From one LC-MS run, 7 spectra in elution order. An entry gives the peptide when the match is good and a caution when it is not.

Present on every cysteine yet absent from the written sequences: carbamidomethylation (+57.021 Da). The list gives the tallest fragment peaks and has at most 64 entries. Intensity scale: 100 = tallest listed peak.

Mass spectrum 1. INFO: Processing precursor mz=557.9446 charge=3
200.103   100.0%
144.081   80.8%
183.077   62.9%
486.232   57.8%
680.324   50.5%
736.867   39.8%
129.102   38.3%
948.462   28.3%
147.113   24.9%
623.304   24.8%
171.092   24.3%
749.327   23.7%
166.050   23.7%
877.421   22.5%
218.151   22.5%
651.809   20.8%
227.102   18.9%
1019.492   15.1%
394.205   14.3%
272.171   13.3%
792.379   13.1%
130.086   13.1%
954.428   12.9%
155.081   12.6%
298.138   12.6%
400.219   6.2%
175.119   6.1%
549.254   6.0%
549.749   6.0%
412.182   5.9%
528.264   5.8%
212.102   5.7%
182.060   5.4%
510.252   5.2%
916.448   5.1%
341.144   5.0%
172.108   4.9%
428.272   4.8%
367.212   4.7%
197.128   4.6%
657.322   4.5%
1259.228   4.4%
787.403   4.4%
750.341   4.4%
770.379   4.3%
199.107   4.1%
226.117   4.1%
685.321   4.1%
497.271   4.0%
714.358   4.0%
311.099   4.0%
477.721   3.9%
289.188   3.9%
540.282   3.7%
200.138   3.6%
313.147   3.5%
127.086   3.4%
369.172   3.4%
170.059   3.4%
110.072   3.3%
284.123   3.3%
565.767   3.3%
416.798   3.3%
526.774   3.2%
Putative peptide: AQLGGPEAAKSDET(fo)AAK (confidence 65%); or AQLGGPEAAKS(fo)DETAAK (confidence 25%)
The fragments leave the site open.
Protein: Heat shock protein beta-1 (HSPB1, P04792)
Interpreted peaks for the leading candidate: int GP-CO 127.086 | y1-H2O 129.102 | y1-NH3 130.086 | y1 147.113 | int GP 155.081 | a2 172.108 | b2-NH3 183.077 | int PE-CO 199.107 | b2 200.103 | y2-H2O 200.138 | int GGP 212.102 | y2 218.151 | int PE 227.102 | int GPE 284.123 | y3 289.188 | int PEA 298.138 | int GGPE 341.144 | y4-H2O 400.219 | int PEAAK 497.271 | y10++ 510.252 | y11-H2O++ 565.767 | y12++ 623.304 | y13++ 651.809 | y14++ 680.324 | y15++ 736.867 | y7 749.327 | y16-NH3++ 792.379 | y8 877.421 | y9 948.462 | y10 1019.492

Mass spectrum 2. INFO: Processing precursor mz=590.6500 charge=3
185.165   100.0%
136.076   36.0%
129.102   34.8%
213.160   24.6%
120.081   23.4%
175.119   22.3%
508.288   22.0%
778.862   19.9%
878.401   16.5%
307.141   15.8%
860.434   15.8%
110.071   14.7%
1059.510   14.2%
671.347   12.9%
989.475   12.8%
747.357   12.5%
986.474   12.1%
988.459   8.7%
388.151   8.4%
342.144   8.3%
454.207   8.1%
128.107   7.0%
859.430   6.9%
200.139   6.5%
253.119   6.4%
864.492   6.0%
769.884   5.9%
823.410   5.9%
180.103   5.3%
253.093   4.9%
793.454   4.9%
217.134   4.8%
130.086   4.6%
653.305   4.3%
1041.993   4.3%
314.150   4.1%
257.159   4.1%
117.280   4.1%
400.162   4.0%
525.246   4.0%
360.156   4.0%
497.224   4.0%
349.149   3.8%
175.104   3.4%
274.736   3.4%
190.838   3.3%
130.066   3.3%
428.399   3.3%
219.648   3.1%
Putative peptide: LVEEAKLYGIQAFCK at M+1 (confidence 99%)
PTMs: only the fixed ones | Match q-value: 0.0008 | Protein: GrpE protein homolog 1, mitochondrial (GRPEL1, Q9HAV7) | Stretches of unproven order: L1-V2, E3-L7, G9-I10, C14-K15
Interpreted peaks: Imm-F 120.081 | y1-H2O 129.102 | y1-NH3 130.086 | Imm-Y 136.076 | a2 185.165 | int AK 200.139 | b2 213.160 | y2 307.141 | y3 454.207 | y4 525.246 | y5 653.305 | y13-H2O++ 769.884 | y7 823.410 | y8 986.474

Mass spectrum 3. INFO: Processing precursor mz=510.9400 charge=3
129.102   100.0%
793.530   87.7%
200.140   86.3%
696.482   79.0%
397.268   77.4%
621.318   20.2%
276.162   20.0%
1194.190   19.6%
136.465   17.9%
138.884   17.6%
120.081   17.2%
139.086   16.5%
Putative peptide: none found

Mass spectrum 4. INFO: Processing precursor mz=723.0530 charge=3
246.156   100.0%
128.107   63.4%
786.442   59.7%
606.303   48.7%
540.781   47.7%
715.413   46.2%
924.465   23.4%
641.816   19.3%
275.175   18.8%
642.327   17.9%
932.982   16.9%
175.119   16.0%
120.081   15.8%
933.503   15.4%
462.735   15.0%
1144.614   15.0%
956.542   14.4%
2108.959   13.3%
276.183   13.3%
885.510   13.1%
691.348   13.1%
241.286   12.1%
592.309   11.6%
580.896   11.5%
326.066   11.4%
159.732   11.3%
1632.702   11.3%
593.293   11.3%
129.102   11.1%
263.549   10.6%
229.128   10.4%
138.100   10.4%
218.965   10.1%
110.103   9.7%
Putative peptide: (ac)-LFNVDRHVGMAVAGLLADAR (confidence 90%)
PTMs: acetylation on the N-terminus | Precursor mass error: +0.2 ppm | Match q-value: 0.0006 | Protein: Proteasome subunit alpha type-3 (PSMA3, P25788) | Stretches of unproven order: L1-F2, N3-H7, G14-D18
Interpreted peaks: Imm-F 120.081 | a1 128.107 | y1 175.119 | y2-NH3 229.128 | y2 246.156 | a2 275.175 | b7++ 462.735 | b9++ 540.781 | b10++ 606.303 | b11++ 641.816 | b12++ 691.348 | y7 715.413 | y8 786.442 | y9 885.510 | b7 924.465 | y18++ 932.982 | y10 956.542 | y12 1144.614

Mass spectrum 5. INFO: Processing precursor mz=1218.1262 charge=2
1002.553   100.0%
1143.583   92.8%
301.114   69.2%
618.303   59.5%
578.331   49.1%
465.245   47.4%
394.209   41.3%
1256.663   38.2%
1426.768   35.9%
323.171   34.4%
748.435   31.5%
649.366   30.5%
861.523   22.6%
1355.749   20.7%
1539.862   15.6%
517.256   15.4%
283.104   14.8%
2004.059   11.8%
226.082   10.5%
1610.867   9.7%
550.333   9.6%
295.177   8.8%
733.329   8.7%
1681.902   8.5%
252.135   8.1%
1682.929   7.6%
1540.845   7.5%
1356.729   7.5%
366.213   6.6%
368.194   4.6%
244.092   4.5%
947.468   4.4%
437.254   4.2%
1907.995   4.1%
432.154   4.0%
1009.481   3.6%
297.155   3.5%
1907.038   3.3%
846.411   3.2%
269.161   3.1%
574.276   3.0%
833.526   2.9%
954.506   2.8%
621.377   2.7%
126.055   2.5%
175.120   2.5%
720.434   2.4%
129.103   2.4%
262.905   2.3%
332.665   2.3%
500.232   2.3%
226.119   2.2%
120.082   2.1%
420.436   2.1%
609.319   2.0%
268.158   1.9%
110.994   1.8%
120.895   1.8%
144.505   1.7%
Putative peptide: (ac)-NSGMPPGAAAIAVLPVTLDTPMNR (confidence 80%)
Interpreted peaks: y1 175.120 | b2-H2O 226.082 | int PGA 226.119 | b2 244.092 | int PPG 252.135 | b3-H2O 283.104 | int PGAA 297.155 | b3 301.114 | int PPGA 323.171 | int PGAAA 368.194 | int PPGAA 394.209 | b4 432.154 | int PPGAAA 465.245 | y4-NH3 500.232 | y4 517.256 | y5 618.303 | y6 733.329 | y7 846.411 | y8 947.468 | y20++ 1002.553 | b11 1009.481 | y10 1143.583 | y11 1256.663 | y12 1355.749 | y13 1426.768 | y14 1539.862 | y15 1610.867 | y16 1681.902 | y19 1907.038

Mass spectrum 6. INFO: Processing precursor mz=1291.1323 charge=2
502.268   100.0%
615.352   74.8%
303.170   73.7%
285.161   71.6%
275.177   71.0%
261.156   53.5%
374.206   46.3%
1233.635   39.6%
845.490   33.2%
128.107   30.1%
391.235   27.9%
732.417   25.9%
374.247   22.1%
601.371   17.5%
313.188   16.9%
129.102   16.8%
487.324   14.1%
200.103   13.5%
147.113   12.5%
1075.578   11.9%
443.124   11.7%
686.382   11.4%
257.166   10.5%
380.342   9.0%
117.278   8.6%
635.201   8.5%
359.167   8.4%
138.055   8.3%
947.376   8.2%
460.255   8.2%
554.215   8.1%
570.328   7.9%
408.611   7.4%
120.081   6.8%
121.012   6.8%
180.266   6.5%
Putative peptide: (ac)-LFAQLAGDDM(ox)EVSATELMNILNK (confidence 90%)
PTMs: acetylation on the N-terminus and oxidation on M10 | Precursor mass error: +1.9 ppm | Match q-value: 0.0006 | Protein: Calpain small subunit 1 (CAPNS1, P04632) | Stretches of unproven order: L1-F2, G7-V12, S13-A14, T15-E16
Interpreted peaks: Imm-F 120.081 | a1 128.107 | y1-H2O 129.102 | y1 147.113 | int AQ 200.103 | y2 261.156 | a2 275.177 | b2-H2O 285.161 | b2 303.170 | int AQL 313.188 | b3 374.206 | int FAQL 460.255 | y4 487.324 | b4 502.268 | y5 601.371 | b5 615.352 | b6 686.382 | y6 732.417 | y7 845.490 | y9 1075.578 | y11 1233.635

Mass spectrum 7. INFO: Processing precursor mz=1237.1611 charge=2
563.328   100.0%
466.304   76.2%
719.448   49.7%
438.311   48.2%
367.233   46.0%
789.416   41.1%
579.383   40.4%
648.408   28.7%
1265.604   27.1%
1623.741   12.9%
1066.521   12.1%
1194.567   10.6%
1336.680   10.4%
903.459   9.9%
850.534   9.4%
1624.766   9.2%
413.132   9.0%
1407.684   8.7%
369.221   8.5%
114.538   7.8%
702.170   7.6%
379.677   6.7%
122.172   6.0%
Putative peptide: (+26)-ILGGVISAISEAAAQYNPEPPPPR (confidence 90%)
PTMs: an acetaldehyde adduct on the N-terminus | Precursor mass error: +2.6 ppm | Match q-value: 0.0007 | Protein: Calpain small subunit 1 (CAPNS1, P04632) | Stretches of unproven order: I1-G4, S7-I9, S10-E11, P18-E19, P22-R24
Interpreted peaks: b4 367.233 | y3 369.221 | b5 466.304 | y5 563.328 | b6 579.383 | b7-H2O 648.408 | b8-H2O 719.448 | y7 789.416 | b9 850.534 | y8 903.459 | y9 1066.521 | y10 1194.567 | y11 1265.604 | y12 1336.680 | y13 1407.684 | y15 1623.741

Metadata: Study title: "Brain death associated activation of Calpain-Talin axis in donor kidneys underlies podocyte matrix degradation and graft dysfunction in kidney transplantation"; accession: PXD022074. The sample was obtained from Homo sapiens. Experimental condition: run type: fraction series; material: kidney cortex biopsy, pooled; fraction: gel slice 19. The digest was prepared with trypsin. MS instrument: Q Exactive HF.